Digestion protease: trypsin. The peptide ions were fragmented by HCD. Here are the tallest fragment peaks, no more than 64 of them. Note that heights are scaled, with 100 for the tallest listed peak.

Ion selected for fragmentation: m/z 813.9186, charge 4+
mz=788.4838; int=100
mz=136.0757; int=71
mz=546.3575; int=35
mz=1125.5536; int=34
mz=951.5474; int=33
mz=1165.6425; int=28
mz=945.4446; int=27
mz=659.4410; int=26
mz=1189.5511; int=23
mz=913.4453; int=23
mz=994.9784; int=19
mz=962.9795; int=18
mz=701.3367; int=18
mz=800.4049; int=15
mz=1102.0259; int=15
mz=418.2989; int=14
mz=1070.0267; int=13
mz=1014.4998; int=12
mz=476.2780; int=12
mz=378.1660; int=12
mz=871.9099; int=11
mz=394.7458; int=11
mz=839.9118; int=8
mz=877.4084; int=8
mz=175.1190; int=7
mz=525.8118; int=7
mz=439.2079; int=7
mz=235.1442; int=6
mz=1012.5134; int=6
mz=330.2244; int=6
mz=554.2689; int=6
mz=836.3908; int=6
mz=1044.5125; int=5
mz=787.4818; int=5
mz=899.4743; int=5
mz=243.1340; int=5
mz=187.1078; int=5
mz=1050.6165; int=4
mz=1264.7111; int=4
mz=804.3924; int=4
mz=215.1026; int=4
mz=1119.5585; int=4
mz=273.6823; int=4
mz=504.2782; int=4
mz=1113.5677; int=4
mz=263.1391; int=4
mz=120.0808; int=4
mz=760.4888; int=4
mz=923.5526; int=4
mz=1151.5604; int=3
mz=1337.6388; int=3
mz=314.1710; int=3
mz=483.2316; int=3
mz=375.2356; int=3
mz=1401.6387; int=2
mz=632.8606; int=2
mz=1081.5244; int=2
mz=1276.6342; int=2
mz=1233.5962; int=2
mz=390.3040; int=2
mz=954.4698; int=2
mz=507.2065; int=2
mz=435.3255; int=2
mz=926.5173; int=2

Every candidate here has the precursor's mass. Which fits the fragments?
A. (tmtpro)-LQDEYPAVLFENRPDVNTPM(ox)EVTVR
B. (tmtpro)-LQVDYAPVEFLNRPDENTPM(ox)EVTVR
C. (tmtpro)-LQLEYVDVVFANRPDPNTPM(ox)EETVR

The answer is C.

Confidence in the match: 0.99
Peak labels: b4 = 788.4838 | immonium Y = 136.0757 | b2 = 546.3575 | y10-CH4SO = 1125.5536 | b5 = 951.5474 | b7 = 1165.6425 | y16^2 = 945.4446 | b3 = 659.4410 | y10 = 1189.5511 | y16-CH4SO^2 = 913.4453 | y17^2 = 994.9784 | y17-CH4SO^2 = 962.9795 | y19^2 = 1102.0259 | b1 = 418.2989 | y19-CH4SO^2 = 1070.0267 | int YVD = 378.1660 | y15^2 = 871.9099 | y15-CH4SO^2 = 839.9118 | y7 = 877.4084 | y1 = 175.1190 | y7^2 = 439.2079 | int YV-CO = 235.1442 | y18-CH4SO^2 = 1012.5134 | y14^2 = 836.3908 | y18^2 = 1044.5125 | int LE = 243.1340 | int VD-CO = 187.1078 | b6 = 1050.6165 | b8 = 1264.7111 | y14-CH4SO^2 = 804.3924 | int VD = 215.1026 | y20-CH4SO^2 = 1119.5585 | y4 = 504.2782 | int YV = 263.1391 | immonium F = 120.0808 | a4 = 760.4888 | a5 = 923.5526 | y20^2 = 1151.5604 | y12-CH4SO = 1337.6388 | int VDV = 314.1710 | int NRPD = 483.2316 | y3 = 375.2356 | y12 = 1401.6387 | a1 = 390.3040 | int EYVD = 507.2065 | b13^2 = 926.5173